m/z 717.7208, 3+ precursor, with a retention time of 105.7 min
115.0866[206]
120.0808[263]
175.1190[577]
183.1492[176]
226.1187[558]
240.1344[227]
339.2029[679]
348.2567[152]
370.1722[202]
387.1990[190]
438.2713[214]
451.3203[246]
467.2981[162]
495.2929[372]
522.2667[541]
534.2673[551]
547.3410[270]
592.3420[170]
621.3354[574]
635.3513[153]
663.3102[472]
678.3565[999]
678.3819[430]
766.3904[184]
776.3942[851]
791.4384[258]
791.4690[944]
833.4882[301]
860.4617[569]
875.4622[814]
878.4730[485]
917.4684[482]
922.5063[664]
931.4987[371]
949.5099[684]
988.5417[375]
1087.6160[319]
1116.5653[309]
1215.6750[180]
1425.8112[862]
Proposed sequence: (+304.21)-ELMIMLQASLQEIGDR (highly likely)
Mods: a TMTpro tag on the N-terminus
Theoretical neutral mass: 2150.1400 Da
Intensity explained: 22%
Backbone bonds with an ion: 7 of 15
Protein match: Centromere/kinetochore protein zw10 homolog (Zw10, Q4V8C2)
Species: Rattus norvegicus
Order not fixed by the main ion series: E1-L2, Q7-A8, S9-D15
Fragment ions: 175.1190 (y1), 917.4684 (y8), 1116.5653 (y10), 547.3410 (b2), 678.3819 (b3), 791.4690 (b4), 922.5063 (b5)

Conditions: Derived from Rattus norvegicus. Proteolysis: trypsin. Measurements were performed with Q Exactive HF as the instrument.